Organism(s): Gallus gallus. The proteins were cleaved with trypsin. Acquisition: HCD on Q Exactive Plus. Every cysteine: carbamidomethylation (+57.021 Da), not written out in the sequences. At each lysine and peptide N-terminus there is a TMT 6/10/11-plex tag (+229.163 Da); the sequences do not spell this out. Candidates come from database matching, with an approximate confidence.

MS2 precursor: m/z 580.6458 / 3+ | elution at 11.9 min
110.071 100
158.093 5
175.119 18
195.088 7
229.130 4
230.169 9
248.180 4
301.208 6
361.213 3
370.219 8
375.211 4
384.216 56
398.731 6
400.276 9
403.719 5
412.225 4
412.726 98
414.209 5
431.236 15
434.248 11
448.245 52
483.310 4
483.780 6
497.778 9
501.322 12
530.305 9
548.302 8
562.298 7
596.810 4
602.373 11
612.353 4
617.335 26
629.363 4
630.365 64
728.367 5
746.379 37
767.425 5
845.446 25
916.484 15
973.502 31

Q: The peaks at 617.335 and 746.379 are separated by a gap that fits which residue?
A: The separation is 129.044, consistent with glutamate (E) at residue mass 129.043.

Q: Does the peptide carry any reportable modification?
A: No reportable modification.

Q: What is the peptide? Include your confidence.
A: AVTEHGAVESVGGAAR
Estimated confidence: 0.99

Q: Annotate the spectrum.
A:
H immonium	110.071
b6^2+	412.726
b4	630.365
b5^2+	384.216
b7^2+	448.245
y8	746.379
y11	973.502
y7	617.335
y9	845.446
y1	175.119
y10	916.484
y5	431.236
b3	501.322
a4	602.373
b2	400.276
b8^2+	497.778
whole tag	230.169
y6	530.305
b9^2+	562.298
HG internal	195.088
b1	301.208
b6-H2O^2+	403.719
y1-NH3	158.093
b5	767.425
y5-NH3	414.209
y8-H2O	728.367
b4-H2O	612.353
b3-H2O	483.310
b10-H2O^2+	596.810
b5-H2O^2+	375.211
y2-NH3	229.130